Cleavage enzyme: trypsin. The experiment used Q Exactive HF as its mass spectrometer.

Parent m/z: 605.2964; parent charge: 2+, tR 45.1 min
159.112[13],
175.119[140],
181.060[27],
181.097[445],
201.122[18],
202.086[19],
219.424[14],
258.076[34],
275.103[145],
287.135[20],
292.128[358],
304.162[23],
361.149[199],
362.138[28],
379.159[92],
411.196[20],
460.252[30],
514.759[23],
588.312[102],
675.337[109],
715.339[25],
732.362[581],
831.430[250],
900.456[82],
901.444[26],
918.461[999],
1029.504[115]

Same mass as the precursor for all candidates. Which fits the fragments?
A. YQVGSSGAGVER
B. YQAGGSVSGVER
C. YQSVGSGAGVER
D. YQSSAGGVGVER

Best fit: C
Matched b and y ion counts: 7 for A, 5 for B, 10 for C and 7 for D.

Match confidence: 99%
Fragment assignments: 175.119 (y1) | 275.103 (b2-NH3) | 287.135 (y2-NH3) | 292.128 (b2) | 304.162 (y2) | 361.149 (b3-H2O) | 362.138 (b3-NH3) | 379.159 (b3) | 460.252 (y4) | 514.759 (y11-H2O^2) | 588.312 (y6) | 675.337 (y7) | 715.339 (y8-NH3) | 732.362 (y8) | 831.430 (y9) | 900.456 (y10-H2O) | 901.444 (y10-NH3) | 918.461 (y10) | 1029.504 (y11-NH3)